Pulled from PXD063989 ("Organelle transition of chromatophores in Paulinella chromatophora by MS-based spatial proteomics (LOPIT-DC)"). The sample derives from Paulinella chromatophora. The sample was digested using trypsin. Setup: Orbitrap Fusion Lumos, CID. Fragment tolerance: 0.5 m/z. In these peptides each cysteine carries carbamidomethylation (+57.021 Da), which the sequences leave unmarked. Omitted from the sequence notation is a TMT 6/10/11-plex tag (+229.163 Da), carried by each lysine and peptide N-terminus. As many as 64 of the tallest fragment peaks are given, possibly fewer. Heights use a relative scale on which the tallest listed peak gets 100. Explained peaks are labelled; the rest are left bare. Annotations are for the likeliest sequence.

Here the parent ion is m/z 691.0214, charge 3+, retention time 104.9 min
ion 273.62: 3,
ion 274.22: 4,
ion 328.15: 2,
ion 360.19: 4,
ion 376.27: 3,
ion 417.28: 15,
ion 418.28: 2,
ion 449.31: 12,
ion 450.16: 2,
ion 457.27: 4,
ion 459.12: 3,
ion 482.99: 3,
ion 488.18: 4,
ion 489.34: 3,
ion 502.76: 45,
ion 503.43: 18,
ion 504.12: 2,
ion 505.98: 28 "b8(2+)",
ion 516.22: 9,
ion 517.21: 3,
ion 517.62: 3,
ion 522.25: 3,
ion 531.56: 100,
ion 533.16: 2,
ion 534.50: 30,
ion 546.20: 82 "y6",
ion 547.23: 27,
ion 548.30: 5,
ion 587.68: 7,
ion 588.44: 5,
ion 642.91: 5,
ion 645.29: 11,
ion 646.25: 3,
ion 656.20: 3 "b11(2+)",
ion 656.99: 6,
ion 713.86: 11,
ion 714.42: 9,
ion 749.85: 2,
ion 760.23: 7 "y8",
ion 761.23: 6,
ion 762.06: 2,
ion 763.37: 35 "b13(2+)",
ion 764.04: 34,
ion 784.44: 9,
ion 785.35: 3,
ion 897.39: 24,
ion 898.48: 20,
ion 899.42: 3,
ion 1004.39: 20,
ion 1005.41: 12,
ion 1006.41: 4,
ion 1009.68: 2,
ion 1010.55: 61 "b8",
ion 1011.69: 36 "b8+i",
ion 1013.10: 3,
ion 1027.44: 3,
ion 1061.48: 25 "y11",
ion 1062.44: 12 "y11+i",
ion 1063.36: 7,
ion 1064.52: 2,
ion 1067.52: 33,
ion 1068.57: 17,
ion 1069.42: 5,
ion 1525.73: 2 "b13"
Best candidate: GPYSGVYGSVDLTGALNTA
ID confidence: 0.35
Neutral mass: 2070.042 Da